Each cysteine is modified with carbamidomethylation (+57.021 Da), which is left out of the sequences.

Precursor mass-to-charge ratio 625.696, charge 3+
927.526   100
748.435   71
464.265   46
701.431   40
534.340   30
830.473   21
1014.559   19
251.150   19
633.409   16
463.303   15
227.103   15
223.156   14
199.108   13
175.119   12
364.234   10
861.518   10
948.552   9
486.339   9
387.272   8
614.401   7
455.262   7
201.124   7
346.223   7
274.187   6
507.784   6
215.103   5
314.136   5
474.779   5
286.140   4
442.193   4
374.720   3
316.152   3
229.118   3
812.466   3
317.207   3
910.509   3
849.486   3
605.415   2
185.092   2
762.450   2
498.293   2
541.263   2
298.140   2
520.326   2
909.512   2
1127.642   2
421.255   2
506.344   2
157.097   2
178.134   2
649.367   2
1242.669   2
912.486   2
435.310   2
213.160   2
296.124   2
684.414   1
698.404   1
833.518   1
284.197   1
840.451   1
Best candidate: HILVAVDLSPESQVLVR
Confidence: 0.99
PTMs: none | Chemical formula: C84H143N23O25 | Bond coverage: 15 of 16 | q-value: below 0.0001 | From protein: Universal stress protein A (uspA, P60004) | Location: 5-21 | Organism: Photorhabdus laumondii | Measured neutral mass: 1874.066 Da | Stretches of unproven order: H1-I2
Peaks accounted for: 175.119: y(1), 274.187: y(2), 387.272: y(3), 486.339: y(4), 614.401: y(5), 701.431: y(6), 830.473: y(7), 927.526: y(8), 464.265: y(8) 2+, 1014.559: y(9), 507.784: y(9) 2+, 1127.642: y(10), 1242.669: y(11), 251.150: b(2), 364.234: b(3), 463.303: b(4), 534.340: b(5), 633.409: b(6), 317.207: b(6) 2+, 748.435: b(7), 374.720: b(7) 2+, 861.518: b(8), 948.552: b(9), 474.779: b(9) 2+, 812.466: y(7)-H2O, 909.512: y(8)-H2O, 455.262: y(8)-H2O 2+, 346.223: b(3)-H2O, 223.156: a(2), 435.310: a(4), 506.344: a(5), 605.415: a(6), 833.518: a(8), 157.097: internal SP-CO, 185.092: internal SP, 199.108: internal PE-CO, 201.124: internal LS, 213.160: internal LV, 215.103: internal VD, 227.103: internal PE, 229.118: internal DL, 284.197: internal LVA, 286.140: internal AVD, 296.124: internal SPE-H2O, 298.140: internal DLS-H2O, 314.136: internal SPE, 316.152: internal DLS, 442.193: internal PESQ, 541.263: internal PESQV

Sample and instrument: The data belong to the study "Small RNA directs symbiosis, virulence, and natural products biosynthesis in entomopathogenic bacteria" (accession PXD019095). Species sampled: Photorhabdus laumondii. Proteins were subjected to digestion with trypsin. The peptides were measured on Q Exactive.